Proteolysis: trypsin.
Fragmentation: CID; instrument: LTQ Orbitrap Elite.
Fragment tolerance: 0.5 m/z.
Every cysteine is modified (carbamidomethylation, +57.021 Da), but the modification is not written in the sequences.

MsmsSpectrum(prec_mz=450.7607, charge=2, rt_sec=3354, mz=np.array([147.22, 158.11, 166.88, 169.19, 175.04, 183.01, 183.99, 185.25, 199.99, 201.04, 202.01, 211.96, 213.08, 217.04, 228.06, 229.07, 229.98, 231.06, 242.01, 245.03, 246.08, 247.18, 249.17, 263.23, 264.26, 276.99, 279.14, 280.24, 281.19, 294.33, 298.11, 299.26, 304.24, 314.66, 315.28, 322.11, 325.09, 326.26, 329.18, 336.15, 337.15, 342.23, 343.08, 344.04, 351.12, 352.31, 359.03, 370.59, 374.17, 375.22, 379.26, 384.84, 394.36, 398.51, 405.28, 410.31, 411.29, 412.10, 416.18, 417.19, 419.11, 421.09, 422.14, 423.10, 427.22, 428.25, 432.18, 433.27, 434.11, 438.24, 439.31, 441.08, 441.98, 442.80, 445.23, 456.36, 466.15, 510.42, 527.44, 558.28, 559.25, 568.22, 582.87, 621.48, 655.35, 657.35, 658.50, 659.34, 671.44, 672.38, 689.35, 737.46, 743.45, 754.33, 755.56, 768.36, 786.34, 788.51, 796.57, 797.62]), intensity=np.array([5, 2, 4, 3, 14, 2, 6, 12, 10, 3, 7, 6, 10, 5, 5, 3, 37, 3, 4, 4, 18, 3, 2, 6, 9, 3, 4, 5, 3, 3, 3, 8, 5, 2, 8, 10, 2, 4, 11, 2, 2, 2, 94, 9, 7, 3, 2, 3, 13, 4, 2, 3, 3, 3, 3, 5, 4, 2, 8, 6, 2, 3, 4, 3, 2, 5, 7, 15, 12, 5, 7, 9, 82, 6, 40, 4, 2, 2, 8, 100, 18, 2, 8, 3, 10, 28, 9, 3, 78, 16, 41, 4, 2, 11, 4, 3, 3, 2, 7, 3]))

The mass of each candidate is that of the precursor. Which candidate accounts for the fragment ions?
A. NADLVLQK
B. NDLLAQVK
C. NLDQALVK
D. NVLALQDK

B
The b and y ions that match come to 3 for A, 14 for B, 10 for C and 5 for D.

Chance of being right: 99%
Interpreted peaks: 246.08 = y_2; 374.17 = y_3; 445.23 = y_4; 558.28 = y_5; 671.44 = y_6; 229.98 = b_2; 343.08 = b_3; 655.35 = b_6; 754.33 = b_7; 228.06 = y_2-H2O; 768.36 = y_7-H2O; 211.96 = b_2-H2O; 213.08 = b_2-NH3; 325.09 = b_3-H2O; 438.24 = b_4-H2O; 202.01 = a_2; 441.98 = parent-H2O²⁺; 375.22 = y_3 iso1; 559.25 = y_5 iso1; 672.38 = y_6 iso1